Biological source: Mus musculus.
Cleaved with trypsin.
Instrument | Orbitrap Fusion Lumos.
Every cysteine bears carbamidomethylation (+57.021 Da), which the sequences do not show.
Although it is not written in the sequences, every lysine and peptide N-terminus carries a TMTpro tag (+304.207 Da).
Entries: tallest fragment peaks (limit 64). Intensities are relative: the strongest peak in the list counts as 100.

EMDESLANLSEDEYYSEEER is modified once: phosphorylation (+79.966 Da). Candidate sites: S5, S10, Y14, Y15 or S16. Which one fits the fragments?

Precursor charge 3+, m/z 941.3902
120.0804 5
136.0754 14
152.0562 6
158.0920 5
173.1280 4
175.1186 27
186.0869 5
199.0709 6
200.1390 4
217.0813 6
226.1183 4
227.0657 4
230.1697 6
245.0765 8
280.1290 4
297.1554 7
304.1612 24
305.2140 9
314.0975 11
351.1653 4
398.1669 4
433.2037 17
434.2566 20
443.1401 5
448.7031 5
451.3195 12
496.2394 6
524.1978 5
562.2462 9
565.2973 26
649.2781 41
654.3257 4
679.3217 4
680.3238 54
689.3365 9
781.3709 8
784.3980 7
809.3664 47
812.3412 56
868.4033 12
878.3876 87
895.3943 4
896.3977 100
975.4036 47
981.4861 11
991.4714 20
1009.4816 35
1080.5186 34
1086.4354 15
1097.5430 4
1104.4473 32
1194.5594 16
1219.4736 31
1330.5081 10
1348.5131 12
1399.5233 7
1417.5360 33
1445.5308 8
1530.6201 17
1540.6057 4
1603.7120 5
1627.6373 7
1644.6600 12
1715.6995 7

EMDESLANLS(ph)EDEYYSEEER, with S10 as the site. Agreement with y7 at 975.4036, y8 at 1104.4473 and y9 at 1219.4736 is found for S10 but not for Y14. Putting the modification on S10 matches b5 at 896.3977, b6 at 1009.4816 and b7 at 1080.5186; putting it on S5 does not. Checked against y6 at 812.3412, y7 at 975.4036 and y8 at 1104.4473: S10 fits, no fit for Y15.

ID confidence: 99%
Peak identities:
* 136.0754 = Y immonium
* 158.0920 = y1-NH3
* 175.1186 = y1
* 186.0869 = internal-AN
* 199.0709 = internal-ES-H2O
* 217.0813 = internal-ES
* 227.0657 = internal-DE-H2O
* 245.0765 = internal-DE
* 304.1612 = y2
* 305.2140 = intact tag
* 433.2037 = y3
* 434.2566 = b1
* 562.2462 = y4
* 565.2973 = b2
* 649.2781 = y5
* 680.3238 = b3
* 781.3709 = a4
* 809.3664 = b4
* 812.3412 = y6
* 868.4033 = a5
* 878.3876 = b5-H2O
* 896.3977 = b5
* 975.4036 = y7
* 981.4861 = a6
* 991.4714 = b6-H2O
* 1009.4816 = b6
* 1080.5186 = b7
* 1086.4354 = y8-H2O
* 1104.4473 = y8
* 1194.5594 = b8
* 1219.4736 = y9
* 1330.5081 = y10-H2O
* 1348.5131 = y10
* 1417.5360 = y11-H3PO4
* 1530.6201 = y12-H3PO4
* 1644.6600 = y13-H3PO4
* 1715.6995 = y14-H3PO4